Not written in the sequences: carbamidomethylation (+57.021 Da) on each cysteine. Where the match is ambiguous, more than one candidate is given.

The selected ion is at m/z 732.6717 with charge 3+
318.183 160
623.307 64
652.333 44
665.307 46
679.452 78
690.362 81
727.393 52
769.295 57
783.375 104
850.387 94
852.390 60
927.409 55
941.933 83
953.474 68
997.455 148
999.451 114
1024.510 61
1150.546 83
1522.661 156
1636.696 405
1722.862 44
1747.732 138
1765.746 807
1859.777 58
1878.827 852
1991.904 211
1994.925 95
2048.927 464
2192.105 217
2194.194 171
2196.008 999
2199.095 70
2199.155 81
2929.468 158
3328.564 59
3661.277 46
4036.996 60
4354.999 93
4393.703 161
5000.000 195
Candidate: FGILENCDHIFCLECIR
Estimated confidence: low, 50%
Other contenders: FGLLENCDHIFCLECIR [low, 50%]
Leucine and isoleucine cannot be told apart here.
Precursor neutral mass: 2194.993 Da
Labelled peaks, assuming the first:
318.183 160 b3
623.307 64 unknown
652.333 44 unknown
665.307 46 b11-NH3^2
679.452 78 unknown
690.362 81 y5
727.393 52 unknown
769.295 57 unknown
783.375 104 unknown
850.387 94 y6
852.390 60 unknown
927.409 55 unknown
941.933 83 unknown
953.474 68 unknown
997.455 148 y7
999.451 114 unknown
1024.510 61 unknown
1150.546 83 unknown
1522.661 156 y11
1636.696 405 y12
1722.862 44 unknown
1747.732 138 y13-H2O
1765.746 807 y13
1859.777 58 unknown
1878.827 852 y14
1991.904 211 y15
1994.925 95 unknown
2048.927 464 y16
2192.105 217 unknown
2194.194 171 unknown
2196.008 999 p
2199.095 70 unknown
2199.155 81 unknown
2929.468 158 unknown
3328.564 59 unknown
3661.277 46 unknown
4036.996 60 unknown
4354.999 93 unknown
4393.703 161 unknown
5000.000 195 unknown

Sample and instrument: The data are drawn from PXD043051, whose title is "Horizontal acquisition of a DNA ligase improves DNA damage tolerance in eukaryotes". Derived from Adineta vaga. Conditions of this sample: material: whole animal soluble protein extract. The protein sample was treated with trypsin for digestion. Source instrument: timsTOF Pro.